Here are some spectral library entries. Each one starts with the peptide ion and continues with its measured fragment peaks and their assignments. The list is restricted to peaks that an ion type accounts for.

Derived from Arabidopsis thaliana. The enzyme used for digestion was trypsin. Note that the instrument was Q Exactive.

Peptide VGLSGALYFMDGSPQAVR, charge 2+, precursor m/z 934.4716
BEGIN PEAKS
MZ: 175.119; ab: 53; id: y1,
MZ: 216.098; ab: 45; id: SGA internal,
MZ: 258.146; ab: 30; id: GLS internal,
MZ: 329.182; ab: 88; id: LSGA internal,
MZ: 345.222; ab: 29; id: y3,
MZ: 457.275; ab: 66; id: a6,
MZ: 467.260; ab: 82; id: b6-H2O,
MZ: 485.270; ab: 122; id: b6,
MZ: 570.339; ab: 202; id: y5,
MZ: 580.346; ab: 53; id: b7-H2O,
MZ: 598.359; ab: 46; id: b7,
MZ: 657.368; ab: 41; id: y6,
MZ: 714.388; ab: 427; id: y7,
MZ: 743.406; ab: 49; id: b8-H2O,
MZ: 761.425; ab: 42; id: b8,
MZ: 829.414; ab: 215; id: y8,
MZ: 960.454; ab: 390; id: y9,
MZ: 1107.524; ab: 865; id: y10,
MZ: 1270.586; ab: 999; id: y11,
MZ: 1383.669; ab: 479; id: y12,
MZ: 1454.714; ab: 140; id: y13,
MZ: 1511.729; ab: 273; id: y14,
MZ: 1598.761; ab: 139; id: y15
END PEAKS
Confidence in the match: 0.99

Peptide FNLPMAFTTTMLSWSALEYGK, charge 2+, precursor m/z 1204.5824
BEGIN PEAKS
MZ: 147.112; ab: 92; id: y1,
MZ: 201.105; ab: 248; id: PM-CO internal,
MZ: 204.134; ab: 185; id: y2,
MZ: 229.099; ab: 230; id: PM internal,
MZ: 245.091; ab: 133; id: b2-NH3,
MZ: 262.117; ab: 980; id: b2,
MZ: 300.135; ab: 412; id: PMA internal,
MZ: 367.194; ab: 340; id: y3,
MZ: 375.201; ab: 128; id: b3,
MZ: 413.219; ab: 108; id: LPMA internal,
MZ: 447.204; ab: 150; id: PMAF internal,
MZ: 496.238; ab: 312; id: y4,
MZ: 548.253; ab: 93; id: PMAFT internal,
MZ: 609.315; ab: 125; id: y5,
MZ: 657.304; ab: 109; id: b6-NH3,
MZ: 674.329; ab: 252; id: b6,
MZ: 680.363; ab: 210; id: y6,
MZ: 767.387; ab: 373; id: y7,
MZ: 793.398; ab: 116; id: a7,
MZ: 821.396; ab: 113; id: b7,
MZ: 953.460; ab: 354; id: y8,
MZ: 1008.474; ab: 188; id: y18-H2O^2,
MZ: 1017.486; ab: 497; id: y18^2,
MZ: 1040.498; ab: 679; id: y9,
MZ: 1153.580; ab: 519; id: y10,
MZ: 1284.619; ab: 492; id: y11,
MZ: 1385.677; ab: 513; id: y12,
MZ: 1486.720; ab: 654; id: y13,
MZ: 1587.765; ab: 943; id: y14,
MZ: 1734.827; ab: 999; id: y15,
MZ: 1805.852; ab: 400; id: y16,
MZ: 2033.946; ab: 879; id: y18
END PEAKS
Confidence in the match: 0.99

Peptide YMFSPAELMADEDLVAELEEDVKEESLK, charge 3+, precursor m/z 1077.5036
BEGIN PEAKS
MZ: 169.095; ab: 53; id: PA internal,
MZ: 235.106; ab: 60; id: FS internal,
MZ: 267.115; ab: 335; id: a2,
MZ: 295.109; ab: 332; id: b2,
MZ: 298.138; ab: 122; id: PAE internal,
MZ: 347.227; ab: 51; id: y3,
MZ: 385.171; ab: 68; id: SPAE internal,
MZ: 411.221; ab: 108; id: PAEL internal,
MZ: 442.175; ab: 102; id: b3,
MZ: 529.207; ab: 80; id: b4,
MZ: 542.262; ab: 44; id: PAELM internal,
MZ: 733.407; ab: 60; id: y6,
MZ: 759.872; ab: 57; id: y13^2,
MZ: 832.477; ab: 78; id: y7,
MZ: 947.491; ab: 55; id: y8,
MZ: 1045.501; ab: 95; id: y18^2,
MZ: 1081.016; ab: 253; id: y19^2,
MZ: 1146.538; ab: 310; id: y20^2,
MZ: 1203.076; ab: 278; id: y21^2,
MZ: 1205.576; ab: 140; id: y10,
MZ: 1303.114; ab: 134; id: y23^2,
MZ: 1318.665; ab: 164; id: y11,
MZ: 1351.642; ab: 999; id: y24^2,
MZ: 1395.160; ab: 341; id: y25^2,
MZ: 1429.694; ab: 71; id: y12-H2O,
MZ: 1447.705; ab: 201; id: y12,
MZ: 1518.743; ab: 443; id: y13,
MZ: 1617.805; ab: 155; id: y14
END PEAKS
Confidence in the match: 0.99

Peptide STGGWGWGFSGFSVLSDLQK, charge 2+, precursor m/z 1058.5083
BEGIN PEAKS
MZ: 147.112; ab: 47; id: y1,
MZ: 159.091; ab: 179; id: imm(W),
MZ: 258.143; ab: 42; id: y2-NH3,
MZ: 275.171; ab: 42; id: y2,
MZ: 301.129; ab: 58; id: GGW internal,
MZ: 303.129; ab: 47; id: b4,
MZ: 388.254; ab: 81; id: y3,
MZ: 461.213; ab: 164; id: a5,
MZ: 471.202; ab: 61; id: b5-H2O,
MZ: 489.208; ab: 99; id: b5,
MZ: 503.283; ab: 106; id: y4,
MZ: 528.221; ab: 98; id: b6-H2O,
MZ: 546.226; ab: 88; id: b6,
MZ: 590.313; ab: 252; id: y5,
MZ: 703.398; ab: 265; id: y6,
MZ: 714.294; ab: 44; id: b7-H2O,
MZ: 732.304; ab: 88; id: b7,
MZ: 789.330; ab: 60; id: b8,
MZ: 802.465; ab: 97; id: y7,
MZ: 889.498; ab: 176; id: y8,
MZ: 1036.566; ab: 78; id: y9,
MZ: 1049.507; ab: 44; id: parent-H2O^2,
MZ: 1093.589; ab: 278; id: y10,
MZ: 1180.619; ab: 397; id: y11,
MZ: 1327.689; ab: 217; id: y12,
MZ: 1366.687; ab: 63; id: y13-H2O,
MZ: 1384.706; ab: 999; id: y13,
MZ: 1570.786; ab: 286; id: y14,
MZ: 1627.807; ab: 598; id: y15
END PEAKS
Confidence in the match: 0.99

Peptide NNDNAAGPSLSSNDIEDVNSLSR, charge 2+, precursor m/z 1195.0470
BEGIN PEAKS
MZ: 175.119; ab: 55; id: y1,
MZ: 229.092; ab: 49; id: b2,
MZ: 262.151; ab: 80; id: y2,
MZ: 344.120; ab: 46; id: b3,
MZ: 375.234; ab: 46; id: y3,
MZ: 458.162; ab: 60; id: b4,
MZ: 462.267; ab: 100; id: y4,
MZ: 512.174; ab: 107; id: b5-NH3,
MZ: 529.200; ab: 232; id: b5,
MZ: 576.310; ab: 212; id: y5,
MZ: 583.212; ab: 139; id: b6-NH3,
MZ: 600.238; ab: 80; id: b6,
MZ: 640.235; ab: 82; id: b7-NH3,
MZ: 657.257; ab: 49; id: b7,
MZ: 675.380; ab: 184; id: y6,
MZ: 790.404; ab: 178; id: y7,
MZ: 866.917; ab: 114; id: y16^2,
MZ: 895.428; ab: 88; id: y17^2,
MZ: 919.447; ab: 173; id: y8,
MZ: 1032.526; ab: 134; id: y9,
MZ: 1147.553; ab: 85; id: y10,
MZ: 1186.042; ab: 180; id: parent-H2O^2,
MZ: 1261.601; ab: 106; id: y11,
MZ: 1348.629; ab: 264; id: y12,
MZ: 1435.661; ab: 596; id: y13,
MZ: 1635.770; ab: 76; id: y15,
MZ: 1732.829; ab: 690; id: y16,
MZ: 1771.832; ab: 128; id: y17-H2O,
MZ: 1789.851; ab: 999; id: y17,
MZ: 1860.887; ab: 492; id: y18
END PEAKS
Confidence in the match: 0.99